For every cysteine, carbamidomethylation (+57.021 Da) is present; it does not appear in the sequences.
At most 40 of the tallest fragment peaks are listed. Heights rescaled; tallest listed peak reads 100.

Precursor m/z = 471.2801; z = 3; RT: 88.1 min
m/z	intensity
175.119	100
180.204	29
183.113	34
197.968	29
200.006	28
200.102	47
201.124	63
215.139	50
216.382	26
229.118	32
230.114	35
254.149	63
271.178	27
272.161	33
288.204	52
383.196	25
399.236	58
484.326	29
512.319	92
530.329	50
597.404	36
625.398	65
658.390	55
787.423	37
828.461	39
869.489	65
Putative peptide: RLELIEQEIIR
Certainty: very strong, 99%
Lower-ranked matches: none in contention
Mods: none; Molecular formula: C62H110N18O19; Mass error: -0.7 ppm; Share of listed intensity explained: 50%; Protein's organism: Cupriavidus metallidurans; Measured neutral mass: 1410.818 Da
Ions assigned:
175.119	100	y1
180.204	29	n/a
183.113	34	n/a
197.968	29	n/a
200.006	28	n/a
200.102	47	n/a
201.124	63	n/a
215.139	50	n/a
216.382	26	n/a
229.118	32	n/a
230.114	35	n/a
254.149	63	n/a
271.178	27	y2-NH3
272.161	33	n/a
288.204	52	y2
383.196	25	n/a
399.236	58	b3
484.326	29	a4
512.319	92	b4
530.329	50	y4
597.404	36	a5
625.398	65	b5
658.390	55	y5
787.423	37	y6
828.461	39	n/a
869.489	65	n/a

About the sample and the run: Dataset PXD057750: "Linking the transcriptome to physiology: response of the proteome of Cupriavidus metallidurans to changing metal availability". Organism of origin: Cupriavidus metallidurans CH34. Cupriavidus metallidurans CH34 and its plasmid-free derivative AE104 were challenged with a toxic metal mix or starved of metals with EDTA and compared with untreated controls. Label-free bottom-up proteomics measured the proteome changes after 3 hours (1.5 cell duplications), in soluble and membrane fractions. Conditions of this sample: medium: Tris-buffered mineral salt medium with sodium gluconate. Digested with trypsin. Tandem mass spectra were obtained on Orbitrap Exploris 480 by means of HCD fragmentation.